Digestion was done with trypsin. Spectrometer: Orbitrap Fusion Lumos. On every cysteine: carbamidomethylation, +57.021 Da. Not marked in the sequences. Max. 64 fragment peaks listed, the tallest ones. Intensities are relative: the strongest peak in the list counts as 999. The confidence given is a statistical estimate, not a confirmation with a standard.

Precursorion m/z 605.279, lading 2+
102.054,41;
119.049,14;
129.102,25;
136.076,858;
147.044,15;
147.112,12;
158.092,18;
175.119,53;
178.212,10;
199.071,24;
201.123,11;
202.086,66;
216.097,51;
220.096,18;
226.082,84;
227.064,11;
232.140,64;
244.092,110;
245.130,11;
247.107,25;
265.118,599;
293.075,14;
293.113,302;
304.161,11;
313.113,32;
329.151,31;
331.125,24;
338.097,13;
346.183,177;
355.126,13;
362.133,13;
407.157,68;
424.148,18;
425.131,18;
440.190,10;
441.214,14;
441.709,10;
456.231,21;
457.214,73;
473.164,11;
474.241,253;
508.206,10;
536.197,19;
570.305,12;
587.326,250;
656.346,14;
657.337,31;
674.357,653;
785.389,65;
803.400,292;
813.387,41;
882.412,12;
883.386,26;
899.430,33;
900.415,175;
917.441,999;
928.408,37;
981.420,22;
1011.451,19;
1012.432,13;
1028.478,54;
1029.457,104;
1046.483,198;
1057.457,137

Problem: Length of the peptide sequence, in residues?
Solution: The peptide has 10 residues.

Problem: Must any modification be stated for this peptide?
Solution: No, none.

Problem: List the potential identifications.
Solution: YENESLQNGR, very strong

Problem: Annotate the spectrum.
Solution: y8 at 917.441, Y immonium at 136.076, y6 at 674.357, a2 at 265.118, b2 at 293.113, y7 at 803.400, y4 at 474.241, y5 at 587.326, y9 at 1046.483, y3 at 346.183, y8-NH3 at 900.415, int. EN at 244.092, y9-NH3 at 1029.457, int. EN-H2O at 226.082, y4-NH3 at 457.214, b3 at 407.157, y7-H2O at 785.389, y2 at 232.140, y9-H2O at 1028.478, y1 at 175.119, int. EN-CO at 216.097, E immonium at 102.054, y8-H2O at 899.430, int. NES-H2O at 313.113, y6-NH3 at 657.337, int. NES at 331.125, y4-H2O at 456.231, b4 at 536.197, y1-NH3 at 158.092, y6-H2O at 656.346, int. SL at 201.123, a4 at 508.206

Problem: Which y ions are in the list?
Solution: y1, y2, y3, y4, y5, y6, y7, y8 and y9.

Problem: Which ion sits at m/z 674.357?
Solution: The ion at m/z 674.357 is y6, corresponding to the last 6 residues (SLQNGR), charge 1+.